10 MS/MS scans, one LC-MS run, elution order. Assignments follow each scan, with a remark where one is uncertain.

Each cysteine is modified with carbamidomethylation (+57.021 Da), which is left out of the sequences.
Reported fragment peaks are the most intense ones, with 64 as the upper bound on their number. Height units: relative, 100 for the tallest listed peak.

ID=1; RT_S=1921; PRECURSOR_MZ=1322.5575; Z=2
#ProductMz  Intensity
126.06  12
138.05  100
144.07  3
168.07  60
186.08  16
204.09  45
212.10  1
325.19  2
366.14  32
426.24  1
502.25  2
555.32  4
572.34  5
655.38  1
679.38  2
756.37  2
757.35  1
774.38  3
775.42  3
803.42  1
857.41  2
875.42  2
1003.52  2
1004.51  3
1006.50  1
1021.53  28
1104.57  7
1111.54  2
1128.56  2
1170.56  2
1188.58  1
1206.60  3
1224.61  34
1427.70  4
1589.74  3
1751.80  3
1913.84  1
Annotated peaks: 572.34 is y5, 803.42 is y8, 774.38 is b8, 875.42 is b9, 555.32 is y5-NH3, 756.37 is b8-H2O, 757.35 is b8-NH3, 857.41 is b9-H2O, 138.05 is HexNAc fragment, 144.07 is HexNAc fragment, 168.07 is HexNAc-2H2O, 186.08 is HexNAc-H2O, 204.09 is HexNAc, 366.14 is HexHexNAc, 1021.53 is Y0, 1224.61 is Y1, 1427.70 is Y2, 1589.74 is Y3, 1751.80 is Y4, 1913.84 is Y5, 212.10 is int(PN), 325.19 is int(PNL), 426.24 is int(PNLT)
Candidates:
- AFSGSPN[+1622.5816]LTK | good
Elemental formula: C107H174N16O60

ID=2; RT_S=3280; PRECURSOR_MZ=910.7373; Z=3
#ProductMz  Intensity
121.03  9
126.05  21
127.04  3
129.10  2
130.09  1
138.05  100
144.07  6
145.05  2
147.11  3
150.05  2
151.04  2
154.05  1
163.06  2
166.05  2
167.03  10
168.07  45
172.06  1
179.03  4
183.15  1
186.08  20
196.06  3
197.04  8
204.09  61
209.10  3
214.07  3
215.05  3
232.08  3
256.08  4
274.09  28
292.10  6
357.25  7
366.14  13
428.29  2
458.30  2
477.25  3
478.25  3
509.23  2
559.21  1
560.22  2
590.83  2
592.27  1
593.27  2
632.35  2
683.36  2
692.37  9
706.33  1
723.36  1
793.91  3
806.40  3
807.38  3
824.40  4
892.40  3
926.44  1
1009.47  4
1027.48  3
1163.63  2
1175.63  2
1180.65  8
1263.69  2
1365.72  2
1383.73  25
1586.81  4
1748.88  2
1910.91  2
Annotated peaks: 147.11 is y1, 357.25 is y3, 458.30 is y4, 209.10 is b2, 509.23 is b4, 723.36 is b6, 824.40 is b7, 129.10 is y1-H2O, 130.09 is y1-NH3, 706.33 is b6-NH3, 806.40 is b7-H2O, 807.38 is b7-NH3, 138.05 is HexNAc fragment, 144.07 is HexNAc fragment, 168.07 is HexNAc-2H2O, 186.08 is HexNAc-H2O, 204.09 is HexNAc, 274.09 is NeuAc-H2O, 292.10 is NeuAc, 366.14 is HexHexNAc, 590.83 is Y0^2+, 692.37 is Y1^2+, 793.91 is Y2^2+, 1180.65 is Y0, 1383.73 is Y1, 1586.81 is Y2, 1910.91 is Y4
Candidates:
- HAN[+1548.5448]WTLTPLK at M+1 | good
Elemental formula: C114H181N19O57

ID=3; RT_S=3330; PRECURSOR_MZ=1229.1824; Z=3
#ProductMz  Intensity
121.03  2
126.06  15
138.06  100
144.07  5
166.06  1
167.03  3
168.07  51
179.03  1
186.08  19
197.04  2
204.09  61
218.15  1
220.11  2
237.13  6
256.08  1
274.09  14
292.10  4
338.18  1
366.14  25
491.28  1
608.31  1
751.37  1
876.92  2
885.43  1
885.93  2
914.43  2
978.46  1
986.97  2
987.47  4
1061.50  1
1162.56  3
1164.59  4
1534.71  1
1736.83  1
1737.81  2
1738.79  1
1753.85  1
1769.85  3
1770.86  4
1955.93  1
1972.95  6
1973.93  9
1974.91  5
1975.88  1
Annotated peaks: 218.15 is y2, 491.28 is y5, 751.37 is y7, 914.43 is y8, 1061.50 is y9, 1162.56 is y10, 237.13 is b2, 338.18 is b3, 608.31 is b6, 1534.71 is b14-H2O, 138.06 is HexNAc fragment, 144.07 is HexNAc fragment, 168.07 is HexNAc-2H2O, 186.08 is HexNAc-H2O, 204.09 is HexNAc, 274.09 is NeuAc-H2O, 292.10 is NeuAc, 366.14 is HexHexNAc, 885.43 is Y0^2+, 986.97 is Y1^2+, 1769.85 is Y0, 1972.95 is Y1, 885.93 is Y0^2+ isotope, 987.47 is Y1^2+ isotope, 1770.86 is Y0 isotope
Candidates:
- VHTGN[+1913.6770]VTFYMESSVAK at M+2 | good
Elemental formula: C151H239N25O78S

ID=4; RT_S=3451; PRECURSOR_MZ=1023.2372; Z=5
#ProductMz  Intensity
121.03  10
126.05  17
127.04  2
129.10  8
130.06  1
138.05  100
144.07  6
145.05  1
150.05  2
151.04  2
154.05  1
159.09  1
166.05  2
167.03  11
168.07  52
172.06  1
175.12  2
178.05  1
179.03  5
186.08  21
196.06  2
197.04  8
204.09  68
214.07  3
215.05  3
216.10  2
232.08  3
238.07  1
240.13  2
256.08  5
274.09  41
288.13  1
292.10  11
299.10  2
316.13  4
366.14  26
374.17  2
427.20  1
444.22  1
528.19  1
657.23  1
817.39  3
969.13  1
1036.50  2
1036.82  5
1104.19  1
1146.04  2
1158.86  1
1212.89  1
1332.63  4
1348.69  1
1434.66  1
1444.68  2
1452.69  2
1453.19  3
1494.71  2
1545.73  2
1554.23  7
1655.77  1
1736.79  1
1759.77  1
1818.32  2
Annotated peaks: 175.12 is y1, 316.13 is b2, 444.22 is b3, 817.39 is b6, 1759.77 is b14, 427.20 is b3-NH3, 288.13 is a2, 138.05 is HexNAc fragment, 144.07 is HexNAc fragment, 168.07 is HexNAc-2H2O, 186.08 is HexNAc-H2O, 204.09 is HexNAc, 274.09 is NeuAc-H2O, 292.10 is NeuAc, 366.14 is HexHexNAc, 528.19 is Hex2HexNAc, 657.23 is HexHexNAcNeuAc, 1036.50 is Y1^3+, 1104.19 is Y2^3+, 1452.69 is Y0^2+, 1554.23 is Y1^2+, 1655.77 is Y2^2+, 1736.79 is Y3^2+, 374.17 is int(PFE), 159.09 is imm. W, 1036.82 is Y1^3+ isotope, 1453.19 is Y0^2+ isotope
Candidates:
- WEKPFEPENTKEEDFHVNATTTVR, glycosylated (about 2206 Da of glycan, composition uncertain), taking the precursor as the M+2 isotope peak | good

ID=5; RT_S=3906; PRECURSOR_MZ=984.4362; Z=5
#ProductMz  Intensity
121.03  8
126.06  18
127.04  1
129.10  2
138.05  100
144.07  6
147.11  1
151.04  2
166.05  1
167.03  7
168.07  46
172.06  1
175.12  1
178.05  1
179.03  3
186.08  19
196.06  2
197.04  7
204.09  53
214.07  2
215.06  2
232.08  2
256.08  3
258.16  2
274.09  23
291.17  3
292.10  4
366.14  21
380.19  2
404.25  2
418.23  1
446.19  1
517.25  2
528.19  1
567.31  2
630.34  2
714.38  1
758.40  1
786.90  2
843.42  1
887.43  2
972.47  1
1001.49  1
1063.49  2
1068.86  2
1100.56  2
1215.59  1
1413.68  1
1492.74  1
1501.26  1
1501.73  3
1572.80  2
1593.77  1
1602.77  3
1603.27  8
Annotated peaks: no assignments
Candidates: unidentified

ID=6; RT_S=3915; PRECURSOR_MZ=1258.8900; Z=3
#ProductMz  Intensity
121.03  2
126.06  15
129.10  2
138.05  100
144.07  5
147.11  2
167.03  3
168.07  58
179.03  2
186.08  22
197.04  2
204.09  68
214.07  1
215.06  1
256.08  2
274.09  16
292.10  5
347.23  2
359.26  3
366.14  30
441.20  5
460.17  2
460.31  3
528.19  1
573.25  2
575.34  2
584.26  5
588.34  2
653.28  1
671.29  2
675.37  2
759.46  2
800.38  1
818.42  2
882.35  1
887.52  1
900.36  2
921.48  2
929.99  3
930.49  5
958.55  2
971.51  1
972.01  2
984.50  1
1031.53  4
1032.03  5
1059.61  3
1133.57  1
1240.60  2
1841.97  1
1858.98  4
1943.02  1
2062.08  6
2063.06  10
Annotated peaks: 147.11 is y1, 347.23 is y3, 460.31 is y4, 575.34 is y5, 759.46 is y7, 887.52 is y8, 958.55 is y9, 1059.61 is y10, 573.25 is b5, 800.38 is b7, 129.10 is y1-H2O, 138.05 is HexNAc fragment, 144.07 is HexNAc fragment, 168.07 is HexNAc-2H2O, 186.08 is HexNAc-H2O, 204.09 is HexNAc, 274.09 is NeuAc-H2O, 292.10 is NeuAc, 366.14 is HexHexNAc, 528.19 is Hex2HexNAc, 929.99 is Y0^2+, 1031.53 is Y1^2+, 1858.98 is Y0, 930.49 is Y0^2+ isotope, 1032.03 is Y1^2+ isotope
Candidates:
- GEEKEN[+1913.6770]LTAQALDLSLK at M+2 | good
Elemental formula: C152H254N26O83

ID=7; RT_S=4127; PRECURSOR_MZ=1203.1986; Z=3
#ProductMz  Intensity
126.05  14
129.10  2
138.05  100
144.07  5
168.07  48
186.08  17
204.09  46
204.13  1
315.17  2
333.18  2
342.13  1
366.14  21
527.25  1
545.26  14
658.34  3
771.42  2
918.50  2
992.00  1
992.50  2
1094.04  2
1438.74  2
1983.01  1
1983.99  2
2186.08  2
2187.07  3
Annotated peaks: 204.13 is y2, 333.18 is y3, 545.26 is y5, 658.34 is y6, 771.42 is y7, 918.50 is y8, 1438.74 is b13, 129.10 is y1-H2O, 315.17 is y3-H2O, 527.25 is y5-H2O, 138.05 is HexNAc fragment, 144.07 is HexNAc fragment, 168.07 is HexNAc-2H2O, 186.08 is HexNAc-H2O, 204.09 is HexNAc, 366.14 is HexHexNAc, 992.00 is Y0^2+, 2186.08 is Y1, 342.13 is int(PDE), 992.50 is Y0^2+ isotope, 2187.07 is Y1 isotope
Candidates:
- MDYKGN[+1622.5816]ATALFLLPDEGK at M+2 | good
Elemental formula: C151H241N25O73S

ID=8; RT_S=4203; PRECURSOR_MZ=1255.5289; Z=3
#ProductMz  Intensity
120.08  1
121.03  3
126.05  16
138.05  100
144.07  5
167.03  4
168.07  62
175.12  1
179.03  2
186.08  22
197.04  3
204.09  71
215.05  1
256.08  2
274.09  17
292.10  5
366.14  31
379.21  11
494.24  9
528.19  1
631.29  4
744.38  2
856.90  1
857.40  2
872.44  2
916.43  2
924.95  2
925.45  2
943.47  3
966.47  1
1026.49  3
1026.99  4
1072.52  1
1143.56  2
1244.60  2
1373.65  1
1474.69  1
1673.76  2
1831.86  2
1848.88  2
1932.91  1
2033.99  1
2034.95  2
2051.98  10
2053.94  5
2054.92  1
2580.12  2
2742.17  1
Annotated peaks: 175.12 is y1, 379.21 is y3, 494.24 is y4, 631.29 is y5, 744.38 is y6, 872.44 is y7, 943.47 is y8, 1072.52 is y9, 1143.56 is y10, 1244.60 is y11, 1373.65 is y12, 1474.69 is y13, 138.05 is HexNAc fragment, 144.07 is HexNAc fragment, 168.07 is HexNAc-2H2O, 186.08 is HexNAc-H2O, 204.09 is HexNAc, 274.09 is NeuAc-H2O, 292.10 is NeuAc, 366.14 is HexHexNAc, 528.19 is Hex2HexNAc, 924.95 is Y0^2+, 1026.49 is Y1^2+, 1848.88 is Y0, 2051.98 is Y1, 120.08 is imm. F, 925.45 is Y0^2+ isotope, 1026.99 is Y1^2+ isotope
Candidates:
- FN[+1913.6770]LTETAEAQIHDGFR at M+2 | good
Elemental formula: C154H240N28O80

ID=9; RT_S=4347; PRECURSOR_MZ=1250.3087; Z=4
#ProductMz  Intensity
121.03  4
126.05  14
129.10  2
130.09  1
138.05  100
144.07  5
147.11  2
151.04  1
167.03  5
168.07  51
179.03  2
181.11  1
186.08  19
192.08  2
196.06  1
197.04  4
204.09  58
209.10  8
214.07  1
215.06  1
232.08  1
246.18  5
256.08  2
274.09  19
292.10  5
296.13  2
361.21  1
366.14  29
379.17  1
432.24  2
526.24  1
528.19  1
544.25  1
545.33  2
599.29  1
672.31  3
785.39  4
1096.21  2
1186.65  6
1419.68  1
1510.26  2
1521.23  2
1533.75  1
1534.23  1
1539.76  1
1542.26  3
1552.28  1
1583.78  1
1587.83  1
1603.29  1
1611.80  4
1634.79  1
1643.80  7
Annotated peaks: 147.11 is y1, 246.18 is y2, 361.21 is y3, 181.11 is y3^2+, 432.24 is y4, 545.33 is y5, 1186.65 is y11, 209.10 is b2, 296.13 is b3, 544.25 is b5, 672.31 is b6, 785.39 is b7, 1419.68 is b26^2+, 129.10 is y1-H2O, 130.09 is y1-NH3, 379.17 is b4-H2O, 526.24 is b5-H2O, 138.05 is HexNAc fragment, 144.07 is HexNAc fragment, 168.07 is HexNAc-2H2O, 186.08 is HexNAc-H2O, 204.09 is HexNAc, 274.09 is NeuAc-H2O, 292.10 is NeuAc, 366.14 is HexHexNAc, 528.19 is Hex2HexNAc, 1096.21 is Y1^3+, 1542.26 is Y0^2+, 1643.80 is Y1^2+
Candidates:
- AHSTFQISM[+15.9949]N[+1913.6770]LSYTGSRPISNMVIADVK at M+1 | good
Elemental formula: C206H334N42O96S2

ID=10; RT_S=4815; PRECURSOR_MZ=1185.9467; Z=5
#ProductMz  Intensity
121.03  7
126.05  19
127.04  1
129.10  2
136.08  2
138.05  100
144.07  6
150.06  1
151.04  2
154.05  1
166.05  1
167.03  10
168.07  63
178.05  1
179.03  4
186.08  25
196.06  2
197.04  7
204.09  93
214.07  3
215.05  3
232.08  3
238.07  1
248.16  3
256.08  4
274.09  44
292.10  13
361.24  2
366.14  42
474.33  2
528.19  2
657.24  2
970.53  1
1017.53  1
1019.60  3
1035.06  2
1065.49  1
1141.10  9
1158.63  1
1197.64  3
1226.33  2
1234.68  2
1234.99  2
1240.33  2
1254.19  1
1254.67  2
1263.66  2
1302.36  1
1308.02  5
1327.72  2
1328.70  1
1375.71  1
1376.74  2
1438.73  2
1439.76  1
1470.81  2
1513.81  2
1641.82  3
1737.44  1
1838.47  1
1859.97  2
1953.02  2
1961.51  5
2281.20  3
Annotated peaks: 248.16 is y2, 361.24 is y3, 474.33 is y4, 1019.60 is y9, 1263.66 is y11, 1376.74 is y12, 1513.81 is y13, 970.53 is y17^2+, 1035.06 is y18^2+, 2281.20 is y20, 1141.10 is y20^2+, 1197.64 is y21^2+, 1254.19 is y22^2+, 1327.72 is y23^2+, 1065.49 is b10, 1438.73 is b13, 129.10 is y1-H2O, 138.05 is HexNAc fragment, 144.07 is HexNAc fragment, 168.07 is HexNAc-2H2O, 186.08 is HexNAc-H2O, 204.09 is HexNAc, 274.09 is NeuAc-H2O, 292.10 is NeuAc, 366.14 is HexHexNAc, 528.19 is Hex2HexNAc, 657.24 is HexHexNAcNeuAc, 1375.71 is Y2^3+, 1859.97 is Y0^2+, 1961.51 is Y1^2+, 136.08 is imm. Y
Candidates:
- MDYKGN[+2204.7724]ATALFLLPDEGKLQHLEDTLTTELITK at M+2 | good
Elemental formula: C250H404N46O115S

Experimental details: The sample was digested using trypsin. Note that the instrument was Q Exactive.